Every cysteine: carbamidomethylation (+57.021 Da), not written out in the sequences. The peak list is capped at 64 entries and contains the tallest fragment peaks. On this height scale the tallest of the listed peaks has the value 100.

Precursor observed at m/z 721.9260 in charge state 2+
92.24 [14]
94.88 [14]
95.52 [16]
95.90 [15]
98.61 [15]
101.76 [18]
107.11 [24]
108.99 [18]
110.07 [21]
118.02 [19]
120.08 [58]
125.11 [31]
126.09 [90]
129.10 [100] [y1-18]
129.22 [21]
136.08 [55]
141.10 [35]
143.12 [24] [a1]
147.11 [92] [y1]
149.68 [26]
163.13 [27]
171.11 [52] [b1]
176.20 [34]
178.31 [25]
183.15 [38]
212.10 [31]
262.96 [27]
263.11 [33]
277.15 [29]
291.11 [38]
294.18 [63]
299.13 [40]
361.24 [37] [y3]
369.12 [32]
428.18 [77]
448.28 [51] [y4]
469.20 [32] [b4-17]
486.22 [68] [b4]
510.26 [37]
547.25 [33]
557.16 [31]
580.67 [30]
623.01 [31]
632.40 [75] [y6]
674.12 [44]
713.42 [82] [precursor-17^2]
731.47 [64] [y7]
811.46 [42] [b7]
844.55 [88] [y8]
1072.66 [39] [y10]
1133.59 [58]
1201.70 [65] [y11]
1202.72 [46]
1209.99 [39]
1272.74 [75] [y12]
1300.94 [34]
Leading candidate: (ac)-KAEDILVALSTLK
Certainty: 90%
Error: -1.2 ppm; Intensity explained: 42%; Backbone bonds with an ion: 10 of 12; Protein's organism: Prevotella intermedia; Measured neutral mass: 1441.837 Da

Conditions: The sample material stems from Prevotella intermedia ATCC 25611 = DSM 20706. Sample details: strain: ATCC 25611; medium: brain-heart infusion and tryptic soy broth with hemin, vitamin K and cysteine; time: 24 h growth. The digestion used trypsin. Run on Orbitrap Fusion Lumos.